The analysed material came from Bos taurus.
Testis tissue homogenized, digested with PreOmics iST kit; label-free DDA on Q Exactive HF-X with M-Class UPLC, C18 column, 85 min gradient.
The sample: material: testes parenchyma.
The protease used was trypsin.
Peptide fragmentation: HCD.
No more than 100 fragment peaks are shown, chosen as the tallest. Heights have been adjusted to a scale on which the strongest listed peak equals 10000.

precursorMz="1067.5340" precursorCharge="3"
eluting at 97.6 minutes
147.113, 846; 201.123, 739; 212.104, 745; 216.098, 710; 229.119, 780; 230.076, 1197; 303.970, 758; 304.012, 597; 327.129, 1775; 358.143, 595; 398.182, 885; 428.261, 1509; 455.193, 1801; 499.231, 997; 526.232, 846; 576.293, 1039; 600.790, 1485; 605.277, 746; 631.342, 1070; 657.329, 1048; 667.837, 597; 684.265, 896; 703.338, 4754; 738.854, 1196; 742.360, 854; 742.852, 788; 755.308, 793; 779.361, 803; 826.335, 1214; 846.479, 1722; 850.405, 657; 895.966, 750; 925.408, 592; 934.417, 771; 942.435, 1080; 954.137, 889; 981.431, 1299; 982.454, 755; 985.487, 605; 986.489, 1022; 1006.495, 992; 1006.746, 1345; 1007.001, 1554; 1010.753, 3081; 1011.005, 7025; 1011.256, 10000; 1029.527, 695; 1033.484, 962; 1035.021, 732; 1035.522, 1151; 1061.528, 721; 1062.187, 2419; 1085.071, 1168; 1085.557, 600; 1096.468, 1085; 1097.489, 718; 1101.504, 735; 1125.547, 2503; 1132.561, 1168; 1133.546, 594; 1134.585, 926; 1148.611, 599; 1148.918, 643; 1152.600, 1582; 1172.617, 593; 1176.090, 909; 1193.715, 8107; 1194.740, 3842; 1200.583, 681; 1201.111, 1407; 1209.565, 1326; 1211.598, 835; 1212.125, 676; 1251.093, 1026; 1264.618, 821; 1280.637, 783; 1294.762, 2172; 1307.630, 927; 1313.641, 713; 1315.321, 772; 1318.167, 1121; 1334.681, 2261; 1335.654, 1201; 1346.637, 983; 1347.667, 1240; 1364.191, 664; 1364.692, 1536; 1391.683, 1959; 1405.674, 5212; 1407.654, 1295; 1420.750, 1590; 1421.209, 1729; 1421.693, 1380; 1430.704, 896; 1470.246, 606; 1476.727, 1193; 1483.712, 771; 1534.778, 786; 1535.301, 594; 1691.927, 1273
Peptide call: DLINEGHAATQLVNQLHDVVVENDNLSDK
Certainty: high, 90%
Elemental formula: C135H218N40O50; Matched intensity: 17%; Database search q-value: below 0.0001; Protein's organism: Bos taurus
Ion assignments: 147.113: y(1) | 201.123: a(2) | 229.119: b(2) | 576.293: y(5) | 742.360: y(13) 2+ | 779.361: b(7) | 850.405: b(8) | 934.417: y(8) | 985.487: b(18) 2+ | 1033.484: y(9) | 1035.021: b(19) 2+ | 1035.522: b(19) 2+ 13C | 1061.528: prec-H2O 3+ | 1132.561: y(10) | 1176.090: y(21) 2+ | 1211.598: y(22) 2+ | 1346.637: y(12) | 1364.191: y(25)-H2O 2+ | 1364.692: y(25)-H2O 2+ 13C | 1421.209: y(26)-H2O 2+ | 1421.693: y(26)-NH3 2+ | 1470.246: b(27) 2+ | 1476.727: b(14) | 1483.712: y(13) | 1534.778: y(28)-NH3 2+
Likely also present: EVSQPNWTPPPEVTLVLTK, charge 2, m/z 1068.07; its peaks: 942.435: b(8) | 1193.715: y(11) | 1294.762: y(12) | 1691.927: y(15)